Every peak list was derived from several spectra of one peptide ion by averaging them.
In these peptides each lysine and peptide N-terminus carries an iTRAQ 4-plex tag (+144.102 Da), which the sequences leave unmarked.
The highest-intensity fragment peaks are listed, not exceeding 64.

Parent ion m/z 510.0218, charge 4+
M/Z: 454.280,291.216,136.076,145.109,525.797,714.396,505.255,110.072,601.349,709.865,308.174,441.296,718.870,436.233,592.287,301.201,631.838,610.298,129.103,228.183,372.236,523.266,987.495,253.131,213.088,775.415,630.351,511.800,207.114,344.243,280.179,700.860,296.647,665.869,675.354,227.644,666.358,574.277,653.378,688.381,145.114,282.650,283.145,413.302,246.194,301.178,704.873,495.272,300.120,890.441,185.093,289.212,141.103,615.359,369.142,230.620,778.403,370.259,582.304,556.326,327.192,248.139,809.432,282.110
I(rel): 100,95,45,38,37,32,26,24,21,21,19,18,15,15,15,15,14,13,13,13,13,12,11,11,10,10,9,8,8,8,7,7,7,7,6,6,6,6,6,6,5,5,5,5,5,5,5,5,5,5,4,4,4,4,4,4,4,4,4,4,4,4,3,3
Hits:
1. YQSSPAKPDSSFYK, very high
Elemental formula: C85[13C]9H141N20[15N]3O27
Fragment annotation: 136.076 immonium Y | 145.109 tag ion | 185.093 internal SP | 213.088 internal PD | 227.644 y2++ | 280.179 a1 | 282.110 internal PDS-H2O | 291.216 y1 | 300.120 internal PDS | 301.178 y3++ | 308.174 b1 | 344.243 internal AK | 370.259 internal KP | 436.233 b2 | 441.296 internal PAK | 454.280 y2 | 495.272 a3 | 505.255 b3-H2O | 523.266 b3 | 525.797 b7++ | 556.326 internal AKPD | 582.304 a4 | 592.287 b4-H2O | 601.349 y3 | 610.298 b4 | 630.351 y8++ | 631.838 b9++ | 653.378 internal PAKPD | 665.869 y9++ | 675.354 b10++ | 688.381 y4 | 709.865 b11-H2O++ | 714.396 y10++ | 718.870 b11++ | 775.415 y5 | 890.441 y6 | 987.495 y7

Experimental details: The material is from Plasmodium falciparum. Fragmentation: HCD.